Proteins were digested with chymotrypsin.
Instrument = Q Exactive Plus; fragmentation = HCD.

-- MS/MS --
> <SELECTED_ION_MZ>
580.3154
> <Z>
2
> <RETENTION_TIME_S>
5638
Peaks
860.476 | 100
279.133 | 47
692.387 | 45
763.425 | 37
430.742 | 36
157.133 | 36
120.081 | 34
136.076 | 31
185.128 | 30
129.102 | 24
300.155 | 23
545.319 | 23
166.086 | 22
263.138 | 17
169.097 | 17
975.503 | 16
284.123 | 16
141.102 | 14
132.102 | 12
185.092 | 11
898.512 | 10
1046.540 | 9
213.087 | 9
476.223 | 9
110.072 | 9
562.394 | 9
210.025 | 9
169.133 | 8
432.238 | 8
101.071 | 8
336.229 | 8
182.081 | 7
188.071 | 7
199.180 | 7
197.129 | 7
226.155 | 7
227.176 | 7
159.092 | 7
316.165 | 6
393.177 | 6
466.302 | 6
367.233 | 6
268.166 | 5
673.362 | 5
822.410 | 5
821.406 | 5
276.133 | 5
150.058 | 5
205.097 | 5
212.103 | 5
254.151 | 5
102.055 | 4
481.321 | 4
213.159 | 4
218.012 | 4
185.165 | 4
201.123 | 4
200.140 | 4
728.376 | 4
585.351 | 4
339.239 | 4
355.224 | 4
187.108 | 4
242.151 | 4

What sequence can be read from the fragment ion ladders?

Given a precursor m/z of 580.3154 and a charge of 2+, the neutral mass equals 1158.616 Da.

y-ion ladder, read starting at the C-terminus, from H2O plus a proton (19.018):
y1 205.097: +186.079 = W
y2 276.133: +71.036 = A
y3 432.238: +156.105 = R
y4 545.319: +113.081 = L/I
y5 692.387: +147.068 = F
y6 763.425: +71.038 = A
y7 860.476: +97.051 = P
y8 975.503: +115.027 = D
y9 1046.540: +71.037 = A
Beyond the last y ion, up to the whole peptide (MH+): 113.08 = L/I

The b-ion series, read from the N-terminus, with a start of 1.007 (one proton):
b2 185.128: +184.121 = a mass that would fit A + L/I
b3 300.155: +115.027 = D

We match the spectrum to LADPAFIRAW, calculated mass 1158.619 Da. Telling L from I takes more than these masses.

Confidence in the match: very high, 99%
What each peak is:
120.081	F immonium
141.102	int PA-CO
157.133	a2
159.092	W immonium
169.097	int PA
185.092	int DP-CO
185.128	b2
205.097	y1
213.087	int DP
276.133	y2
284.123	int ADP
300.155	b3
316.165	int PAF
430.742	y7++
432.238	y3
545.319	y4
585.351	int PAFIR
692.387	y5
763.425	y6
860.476	y7
975.503	y8
1046.540	y9